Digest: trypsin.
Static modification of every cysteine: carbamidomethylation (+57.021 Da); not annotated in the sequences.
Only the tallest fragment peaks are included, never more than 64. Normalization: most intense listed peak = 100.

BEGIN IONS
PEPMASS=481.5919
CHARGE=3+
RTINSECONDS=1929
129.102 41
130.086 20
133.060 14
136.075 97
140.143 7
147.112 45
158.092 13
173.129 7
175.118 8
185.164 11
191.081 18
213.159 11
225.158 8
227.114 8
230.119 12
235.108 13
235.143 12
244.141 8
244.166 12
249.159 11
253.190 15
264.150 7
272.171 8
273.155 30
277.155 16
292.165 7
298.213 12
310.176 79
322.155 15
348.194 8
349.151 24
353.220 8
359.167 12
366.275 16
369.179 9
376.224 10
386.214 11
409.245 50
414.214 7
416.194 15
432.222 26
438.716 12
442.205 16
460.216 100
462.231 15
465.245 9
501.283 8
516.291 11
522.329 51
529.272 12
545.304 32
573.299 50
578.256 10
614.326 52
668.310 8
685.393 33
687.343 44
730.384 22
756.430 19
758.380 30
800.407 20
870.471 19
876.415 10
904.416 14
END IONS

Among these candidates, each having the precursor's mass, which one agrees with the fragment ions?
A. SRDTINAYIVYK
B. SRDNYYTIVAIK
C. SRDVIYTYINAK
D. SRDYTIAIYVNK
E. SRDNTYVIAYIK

Result: A, SRDTINAYIVYK.

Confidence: 99%
Peak identities: y1-H2O (129.102) | y1-NH3 (130.086) | imm. Y (136.075) | y1 (147.112) | internal-IV-CO (185.164) | internal-IV (213.159) | b2-NH3 (227.114) | internal-AY (235.108) | b2 (244.141) | internal-YI-CO (249.159) | internal-YI (277.155) | y2-H2O (292.165) | y2 (310.176) | internal-AYI (348.194) | internal-NAY (349.151) | b3 (359.167) | internal-YIV (376.224) | y3 (409.245) | a4 (432.222) | b4-H2O (442.205) | b4 (460.216) | y4 (522.329) | a5 (545.304) | b5 (573.299) | y5 (685.393) | b6 (687.343) | a7 (730.384) | y6 (756.430) | b7 (758.380) | y7 (870.471) | b8-NH3 (904.416)